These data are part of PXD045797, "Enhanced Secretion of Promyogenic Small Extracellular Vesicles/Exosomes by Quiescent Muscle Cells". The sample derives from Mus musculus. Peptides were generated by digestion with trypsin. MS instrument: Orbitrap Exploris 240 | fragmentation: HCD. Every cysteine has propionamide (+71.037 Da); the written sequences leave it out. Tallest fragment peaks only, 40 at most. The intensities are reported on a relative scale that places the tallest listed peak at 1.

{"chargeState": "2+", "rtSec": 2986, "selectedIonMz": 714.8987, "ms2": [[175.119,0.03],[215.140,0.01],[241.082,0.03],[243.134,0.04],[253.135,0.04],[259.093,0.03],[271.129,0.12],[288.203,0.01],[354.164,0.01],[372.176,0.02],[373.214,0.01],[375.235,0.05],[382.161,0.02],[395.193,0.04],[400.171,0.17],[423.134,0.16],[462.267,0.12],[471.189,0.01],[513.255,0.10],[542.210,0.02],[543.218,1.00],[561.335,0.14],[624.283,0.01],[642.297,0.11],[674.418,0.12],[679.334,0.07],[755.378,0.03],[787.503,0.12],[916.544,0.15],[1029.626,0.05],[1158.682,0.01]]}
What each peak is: 175.12 (y1) | 241.08 (EE-18 internal) | 243.13 (a2) | 259.09 (EE internal) | 271.13 (b2) | 288.20 (y2) | 372.18 (a3) | 375.24 (y3) | 382.16 (b3-18) | 400.17 (b3) | 462.27 (y4) | 513.26 (b4) | 561.34 (y5) | 624.28 (b5-18) | 642.30 (b5) | 674.42 (y6) | 755.38 (b6) | 787.50 (y7) | 916.54 (y8) | 1029.63 (y9) | 1158.68 (y10)
Top candidate: [Formyl]-LEELELLVSSLR
ID confidence: fairly confident, 85%
Modified residues: formylation on the N-terminus
Elemental formula: C63H109N15O22
Calculated mass: 1427.7872 Da
Precursor error: -3.0 ppm
Share of listed intensity explained: 52%
Organism: Mus musculus
Measured neutral mass: 1427.783 Da